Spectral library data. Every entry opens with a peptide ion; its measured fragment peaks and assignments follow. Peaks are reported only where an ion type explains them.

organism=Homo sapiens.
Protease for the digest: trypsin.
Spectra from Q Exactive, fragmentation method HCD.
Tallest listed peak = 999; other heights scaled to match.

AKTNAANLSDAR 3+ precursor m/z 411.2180
112.087;33 immonium R-NH3|158.092;71 y(1)-NH3|175.119;235 y(1)|183.113;47 b(2)-NH3|186.087;44 int. NA
200.139;127 b(2)|216.097;67 y(4)-NH3++|228.134;40 int. NL|229.129;67 y(2)-NH3|235.123;36 b(5)-NH3++
246.156;999 y(2)|257.124;31 int. NAA|287.134;114 int. TNA|358.171;34 int. TNAA|361.182;312 y(3)
370.207;53 int. AANL|398.202;53 b(4)-NH3|415.229;66 b(4)|448.214;567 y(4)|468.257;58 b(5)-H2O
469.239;88 b(5)-NH3|486.266;204 b(5)|543.289;41 y(5)-H2O|557.303;71 b(6)|561.298;224 y(5)
654.318;64 b(7)-NH3|658.315;143 y(6)-NH3|671.346;152 b(7)|675.341;302 y(6)|729.351;44 y(7)-NH3
Confidence: 95%

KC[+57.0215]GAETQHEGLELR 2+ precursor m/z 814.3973
110.071;236 immonium H|158.093;72 y(1)-NH3|175.119;999 y(1)|288.203;429 y(2)|289.096;106 int. C[+57.0215]GA
289.132;113 b(2)|417.244;80 y(3)|546.233;89 b(5)|587.348;520 y(5)|670.332;340 y(12)++
716.391;374 y(6)|741.833;244 y(13)-NH3++|750.349;909 y(13)++|775.340;80 b(7)|805.390;364 parent-H2O++
805.883;719 parent-NH3++|853.454;623 y(7)|912.401;81 b(8)|981.505;303 y(8)|1041.441;123 b(9)
1082.553;466 y(9)|1211.597;146 y(10)|1282.636;81 y(11)|1339.664;816 y(12)|1499.687;477 y(13)
Confidence: 99%

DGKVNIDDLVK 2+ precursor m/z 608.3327
129.102;999 y(1)-H2O|130.086;183 y(1)-NH3|147.113;355 y(1)|186.124;156 int. GK|201.123;84 int. ID-CO
229.118;66 int. ID|246.181;150 y(2)|283.140;245 b(3)-H2O|301.150;160 b(3)|344.145;68 int. IDD
359.265;98 y(3)|372.223;42 a(4)|382.208;113 b(4)-H2O|400.218;250 b(4)|458.187;86 int. NIDD
474.292;115 y(4)|522.307;109 y(9)++|550.817;94 y(10)++|589.318;106 y(5)|599.821;71 parent-NH3++
627.344;50 b(6)|702.400;125 y(6)|742.370;55 b(7)|799.412;50 y(7)-NH3|816.444;519 y(7)
840.374;43 b(8)-NH3|857.398;226 b(8)|915.512;592 y(8)|970.483;98 b(9)
Confidence: 99%

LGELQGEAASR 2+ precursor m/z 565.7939
101.071;51 immonium Q|102.055;189 immonium E|143.118;51 a(2)|159.076;28 int. AS|171.113;321 b(2)
175.119;150 y(1)|187.071;132 int. GE|215.138;56 int. EL-CO|225.123;44 int. EL-H2O|242.150;102 int. LQ
243.134;55 int. EL|262.151;58 y(2)|272.160;60 a(3)|300.155;571 b(3)|333.188;74 y(3)
350.672;73 y(7)-H2O++|359.677;28 y(7)++|385.244;53 a(4)|404.225;207 y(4)|413.239;72 b(4)
416.218;28 y(8)++|428.213;37 int. GELQ|533.267;85 y(5)|556.783;32 parent-H2O++|590.288;999 y(6)
700.335;79 y(7)-H2O|701.320;191 y(7)-NH3|718.346;756 y(7)|831.431;406 y(8)|960.472;93 y(9)
1000.471;42 y(10)-NH3|1017.494;274 y(10)
Confidence: 99%

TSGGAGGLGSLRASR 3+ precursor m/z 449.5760
101.071;27 int. GA-CO|112.087;16 immonium R-NH3|117.066;28 int. SG-CO|127.050;14 int. SG-H2O|129.066;20 int. GA
145.061;53 int. SG|161.092;268 a(2)|171.076;49 b(2)-H2O|175.119;72 y(1)|184.071;29 int. SGG-H2O
186.087;17 int. GGA|189.087;109 b(2)|202.082;35 int. SGG|228.098;52 b(3)-H2O|243.108;13 int. GGAG
262.151;16 y(2)|333.188;26 y(3)|373.717;33 y(7)++|430.258;24 y(8)++|458.769;77 y(9)++
472.262;18 y(4)-NH3|478.767;18 y(10)-NH3++|487.280;415 y(10)++|522.798;148 y(11)++|542.800;12 y(12)-NH3++
551.309;294 y(12)++|570.814;53 y(13)-H2O++|579.819;999 y(13)++|585.349;17 y(5)-NH3|614.330;61 y(14)-H2O++
623.335;286 y(14)++|672.377;29 y(6)-NH3|729.398;147 y(7)-NH3|746.422;15 y(7)|842.479;28 y(8)-NH3
899.507;31 y(9)-NH3|956.524;52 y(10)-NH3
Confidence: 99%